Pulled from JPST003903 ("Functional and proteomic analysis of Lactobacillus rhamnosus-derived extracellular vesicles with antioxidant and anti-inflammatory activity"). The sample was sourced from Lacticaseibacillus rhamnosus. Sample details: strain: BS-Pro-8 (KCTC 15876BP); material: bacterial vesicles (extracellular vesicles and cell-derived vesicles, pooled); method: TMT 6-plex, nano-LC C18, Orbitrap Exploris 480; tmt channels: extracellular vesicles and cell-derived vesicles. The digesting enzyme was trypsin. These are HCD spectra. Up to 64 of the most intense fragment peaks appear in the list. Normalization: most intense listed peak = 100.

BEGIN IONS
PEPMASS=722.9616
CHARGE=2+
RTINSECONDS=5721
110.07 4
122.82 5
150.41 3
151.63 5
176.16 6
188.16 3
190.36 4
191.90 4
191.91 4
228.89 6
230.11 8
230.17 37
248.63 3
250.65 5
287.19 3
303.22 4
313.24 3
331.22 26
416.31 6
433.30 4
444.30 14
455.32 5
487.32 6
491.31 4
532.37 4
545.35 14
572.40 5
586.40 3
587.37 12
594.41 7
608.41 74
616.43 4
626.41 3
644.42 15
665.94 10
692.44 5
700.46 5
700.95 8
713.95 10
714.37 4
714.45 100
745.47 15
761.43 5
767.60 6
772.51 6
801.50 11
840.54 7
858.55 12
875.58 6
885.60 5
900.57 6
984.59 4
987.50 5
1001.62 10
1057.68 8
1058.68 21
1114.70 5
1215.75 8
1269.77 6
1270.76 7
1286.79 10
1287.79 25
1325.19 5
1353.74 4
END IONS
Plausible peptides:
* (+229.16)-TITVTIK(+229.16)PN (prob. 99%)
Modified residues: a TMT 6/10/11-plex tag on the N-terminus and a TMT 6/10/11-plex tag on K7 | Calculated mass: 1443.9067 Da | Mass error: +1.4 ppm | Matched intensity: 63% | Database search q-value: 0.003 | Cleavage: one end was not made by the enzyme | Stretches of unproven order: P8-N9
Fragment assignments: 230.11 y2, 587.37 y3, 700.46 y4, 801.50 y5, 900.57 y6, 1001.62 y7, 1114.70 y8, 331.22 b1, 444.30 b2, 545.35 b3, 644.42 b4, 745.47 b5, 858.55 b6, 608.41 b7^2, 984.59 y7-NH3, 626.41 b4-H2O, 840.54 b6-H2O, 303.22 a1, 416.31 a2, 616.43 a4, 713.95 parent-H2O^2, 714.45 parent-NH3^2, 455.32 internal K(+229.16)P, 572.40 internal TIK(+229.16), 230.17 tag ion